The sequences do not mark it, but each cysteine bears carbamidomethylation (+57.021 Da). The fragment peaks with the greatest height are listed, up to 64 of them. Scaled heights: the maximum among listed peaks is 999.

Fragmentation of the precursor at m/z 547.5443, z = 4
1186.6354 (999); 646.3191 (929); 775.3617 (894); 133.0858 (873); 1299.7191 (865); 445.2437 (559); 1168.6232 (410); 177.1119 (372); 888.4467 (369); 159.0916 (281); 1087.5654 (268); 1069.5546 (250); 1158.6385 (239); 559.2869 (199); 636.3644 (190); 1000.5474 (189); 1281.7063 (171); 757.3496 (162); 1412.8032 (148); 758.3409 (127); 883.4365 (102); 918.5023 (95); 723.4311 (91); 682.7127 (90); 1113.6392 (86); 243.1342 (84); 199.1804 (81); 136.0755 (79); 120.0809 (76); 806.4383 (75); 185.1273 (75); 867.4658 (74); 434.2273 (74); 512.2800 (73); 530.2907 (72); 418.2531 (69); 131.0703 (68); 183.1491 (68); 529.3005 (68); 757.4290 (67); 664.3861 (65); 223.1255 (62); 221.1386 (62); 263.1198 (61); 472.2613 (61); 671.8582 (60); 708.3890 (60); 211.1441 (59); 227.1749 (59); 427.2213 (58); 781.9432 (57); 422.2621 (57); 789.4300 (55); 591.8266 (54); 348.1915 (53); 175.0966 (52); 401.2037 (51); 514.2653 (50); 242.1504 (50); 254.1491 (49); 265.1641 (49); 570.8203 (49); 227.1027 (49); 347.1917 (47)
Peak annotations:
m/z 136.0755: imm Y
m/z 159.0916: imm W
m/z 185.1273: y1+
m/z 199.1804: internal LL-CO
m/z 223.1255: y3++
m/z 227.1027: internal PE
m/z 227.1749: internal LL
m/z 243.1342: internal EL
m/z 348.1915: y2+
m/z 418.2531: b3+
m/z 445.2437: y3+
m/z 472.2613: b7++
m/z 559.2869: y4+
m/z 646.3191: y5+
m/z 757.3496: y6-H2O+
m/z 757.4290: b6+
m/z 758.3409: y6-NH3+
m/z 775.3617: y6+
m/z 888.4467: y7+
m/z 1069.5546: b9-H2O+
m/z 1087.5654: b9+
m/z 1158.6385: a10+
m/z 1168.6232: b10-H2O+
m/z 1186.6354: b10+
m/z 1281.7063: b11-H2O+
m/z 1299.7191: b11+
m/z 1412.8032: b12+
Best hit: R(+10)K(+8)DPELWGSVLLESNPYR(+10)
Match confidence: 0.99
Mods: a heavy SILAC label on R1, a heavy SILAC label on K2 and a heavy SILAC label on R18 | Calculated mass: 2186.1478 Da | Share of listed intensity explained: 67% | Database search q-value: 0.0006 | Protein: Clathrin heavy chain 1 (CLTC, Q00610) | Measured neutral mass: 2186.148 Da | Residues the ladder does not order: R1-D3, P4-L6, G8-S9

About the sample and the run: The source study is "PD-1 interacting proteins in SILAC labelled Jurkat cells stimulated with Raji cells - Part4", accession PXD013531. Sample: Homo sapiens. Sample details: strain: Jurkat T cells with heavy-labelled Raji B cells; material: PD-1-OST affinity-purified complexes from cell lysate; extract: Strep-Tactin affinity purification. Proteolysis: trypsin. Measurements were performed with Orbitrap Fusion Lumos as the instrument. Fragment m/z values are singly charged equivalents where a charge could be assigned, and as recorded otherwise.